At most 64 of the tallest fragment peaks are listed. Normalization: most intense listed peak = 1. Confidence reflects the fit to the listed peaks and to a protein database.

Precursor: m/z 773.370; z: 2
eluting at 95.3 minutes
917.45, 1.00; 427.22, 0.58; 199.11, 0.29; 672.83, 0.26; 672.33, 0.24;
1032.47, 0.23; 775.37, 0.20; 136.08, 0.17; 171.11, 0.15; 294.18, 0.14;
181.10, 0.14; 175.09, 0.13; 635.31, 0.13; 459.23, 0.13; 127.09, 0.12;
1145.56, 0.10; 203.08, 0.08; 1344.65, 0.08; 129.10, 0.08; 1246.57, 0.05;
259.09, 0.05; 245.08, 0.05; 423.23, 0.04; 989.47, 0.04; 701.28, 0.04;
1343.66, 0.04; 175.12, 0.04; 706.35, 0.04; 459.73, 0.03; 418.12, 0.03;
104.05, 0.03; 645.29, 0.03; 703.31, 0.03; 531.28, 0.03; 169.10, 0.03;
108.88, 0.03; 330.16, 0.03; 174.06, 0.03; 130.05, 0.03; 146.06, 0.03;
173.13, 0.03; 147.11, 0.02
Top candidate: AMPTLDPNAPDFTR (confidence 0.99)
Molecular formula: C67H104N18O22S; Matched intensity: 73%; Backbone bonds with an ion: 8 of 13; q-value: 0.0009
Interpreted peaks: 917.45 y8 | 427.22 internal-PTLD | 199.11 internal-PT | 672.83 y12^2+i | 672.33 y12^2 | 1032.47 y9 | 171.11 internal-PT-CO | 181.10 internal-PT-H2O | 175.09 a2 | 635.31 y5 | 459.23 y8^2 | 1145.56 y10 | 203.08 b2 | 423.23 y3 | 1343.66 y12 | 175.12 y1 | 706.35 y6 | 104.05 imm(M) | 169.10 internal-AP | 330.16 internal-TLD

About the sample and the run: The peptides come from proteins digested with trypsin. For these measurements the instrument was Q Exactive HF and fragmentation was done by HCD.